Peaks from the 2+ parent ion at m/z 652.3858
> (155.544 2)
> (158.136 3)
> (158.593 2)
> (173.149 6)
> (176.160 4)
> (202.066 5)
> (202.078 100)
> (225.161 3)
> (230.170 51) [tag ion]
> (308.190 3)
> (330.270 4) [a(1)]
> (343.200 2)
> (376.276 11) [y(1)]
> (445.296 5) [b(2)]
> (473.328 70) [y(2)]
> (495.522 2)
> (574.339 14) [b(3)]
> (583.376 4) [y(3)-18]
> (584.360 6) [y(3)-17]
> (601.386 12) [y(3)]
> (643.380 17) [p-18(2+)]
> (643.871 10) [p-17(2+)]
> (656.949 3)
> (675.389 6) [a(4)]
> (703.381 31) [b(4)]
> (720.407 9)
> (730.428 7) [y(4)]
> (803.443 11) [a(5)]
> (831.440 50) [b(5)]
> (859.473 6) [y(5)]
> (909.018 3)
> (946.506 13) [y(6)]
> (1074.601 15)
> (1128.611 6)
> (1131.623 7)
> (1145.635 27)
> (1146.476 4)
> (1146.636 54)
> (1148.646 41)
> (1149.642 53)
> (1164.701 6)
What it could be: {"K[+229.1629]SEEQPK[+229.1629]": "90%", "[+229.1629]-KSEEQPK[+229.1629]": "10%"}
The fragments leave the site open.
Elemental formula: C51[13C]8H100N12[15N]2O18; Mass error: +1.6 ppm; Intensity explained: 48%; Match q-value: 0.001; Neutral mass: 1302.757 Da

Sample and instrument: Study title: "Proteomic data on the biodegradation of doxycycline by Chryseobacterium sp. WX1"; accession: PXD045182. Source organism: Chryseobacterium sp. P567. Sample details: strain: WX1; material: cells; time: 24 h; medium: doxycycline degradation medium. Digested with trypsin. Fragmentation by HCD; spectra measured on Orbitrap Exploris 480.